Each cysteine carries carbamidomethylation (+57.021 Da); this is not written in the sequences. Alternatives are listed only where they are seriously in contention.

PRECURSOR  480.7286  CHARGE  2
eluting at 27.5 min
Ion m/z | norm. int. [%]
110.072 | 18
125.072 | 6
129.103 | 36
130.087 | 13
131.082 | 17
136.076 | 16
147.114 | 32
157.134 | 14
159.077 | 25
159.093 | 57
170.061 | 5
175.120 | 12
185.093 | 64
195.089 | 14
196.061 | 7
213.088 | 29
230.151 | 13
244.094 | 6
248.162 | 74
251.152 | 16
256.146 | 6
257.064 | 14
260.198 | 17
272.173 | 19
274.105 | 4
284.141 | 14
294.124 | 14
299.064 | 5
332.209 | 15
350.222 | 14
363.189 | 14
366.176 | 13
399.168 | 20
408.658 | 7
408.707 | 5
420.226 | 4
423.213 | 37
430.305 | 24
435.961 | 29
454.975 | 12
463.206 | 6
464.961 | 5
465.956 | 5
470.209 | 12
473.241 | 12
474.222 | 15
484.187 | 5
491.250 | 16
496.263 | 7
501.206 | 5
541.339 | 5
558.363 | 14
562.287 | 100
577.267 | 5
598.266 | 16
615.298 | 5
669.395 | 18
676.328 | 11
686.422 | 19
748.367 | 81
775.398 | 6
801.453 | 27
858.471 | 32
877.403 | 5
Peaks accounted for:
- 147.114: y1 +K
- 248.162: y2 +T
- 363.189: y3 +D
- 491.250: y4 +Q
- 562.287: y5 +A
- 748.367: y6 +W
- 423.213: y7 2+ +P
- 213.088: b2 +DP
- 399.168: b3 +W
- 470.209: b4 +A
- 598.266: b5 +Q
- 129.103: y1-H2O
- 130.087: y1-NH3
- 230.151: y2-H2O
- 473.241: y4-H2O
- 474.222: y4-NH3
- 366.176: y6-NH3 2+
- 185.093: a2
- 244.094: int(QD)
- 256.146: int(PW-CO)
- 284.141: int(PW)
- 159.093: Imm-W
Hits:
1. DPWAQDTK [99%]
Theoretical neutral mass: 959.4349 Da | Explained intensity: 57% | Backbone bonds with an ion: 7 of 7 | Taxon: Homo sapiens | Measured neutral mass: 959.443 Da | Order not shown by the fragments: none

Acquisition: Species: Homo sapiens. Proteolysis was carried out with trypsin. The method of fragmentation was HCD.